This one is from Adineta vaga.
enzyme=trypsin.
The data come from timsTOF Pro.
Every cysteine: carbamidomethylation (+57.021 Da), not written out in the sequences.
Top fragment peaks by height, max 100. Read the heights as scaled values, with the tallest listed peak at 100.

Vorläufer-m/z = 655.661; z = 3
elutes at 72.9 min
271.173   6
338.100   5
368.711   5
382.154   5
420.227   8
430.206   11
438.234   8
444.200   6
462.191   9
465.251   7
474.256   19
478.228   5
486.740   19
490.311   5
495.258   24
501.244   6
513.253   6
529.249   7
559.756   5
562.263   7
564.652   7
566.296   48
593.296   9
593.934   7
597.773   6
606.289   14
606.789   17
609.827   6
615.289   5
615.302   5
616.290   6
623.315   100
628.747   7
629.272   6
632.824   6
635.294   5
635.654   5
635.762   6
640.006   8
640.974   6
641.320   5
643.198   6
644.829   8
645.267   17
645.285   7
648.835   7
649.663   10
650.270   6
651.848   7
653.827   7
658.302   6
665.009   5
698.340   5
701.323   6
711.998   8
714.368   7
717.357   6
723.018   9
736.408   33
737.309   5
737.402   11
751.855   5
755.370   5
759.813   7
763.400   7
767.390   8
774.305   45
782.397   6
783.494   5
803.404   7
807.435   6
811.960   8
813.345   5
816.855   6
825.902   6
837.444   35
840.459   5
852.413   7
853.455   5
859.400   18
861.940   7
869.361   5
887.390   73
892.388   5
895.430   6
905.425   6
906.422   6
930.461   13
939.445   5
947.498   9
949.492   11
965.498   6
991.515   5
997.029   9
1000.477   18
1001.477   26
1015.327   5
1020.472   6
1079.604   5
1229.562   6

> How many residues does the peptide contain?
Residues: 19.

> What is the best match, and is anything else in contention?
  ADSSHFELLQTLGAGSFGK [firm, 99%]

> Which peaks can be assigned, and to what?
  438.234 y4
  495.258 y5
  566.296 y6
  623.315 y7
  736.408 y8
  837.444 y9
  965.498 y10
  645.267 b6
  774.305 b7
  887.390 b8
  444.200 b8 2+
  1000.477 b9
  1229.562 b11
  615.289 b11 2+
  420.227 y4-H2O
  478.228 y5-NH3
  606.289 y7-NH3
  947.498 y10-H2O
  474.256 y10-H2O 2+
  651.848 y13-H2O 2+
  606.789 b11-NH3 2+
  755.370 b15-H2O 2+
  859.400 a8
  649.663 precursor-H2O 3+

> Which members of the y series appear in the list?
y4, y5, y6, y7, y8, y9 and y10.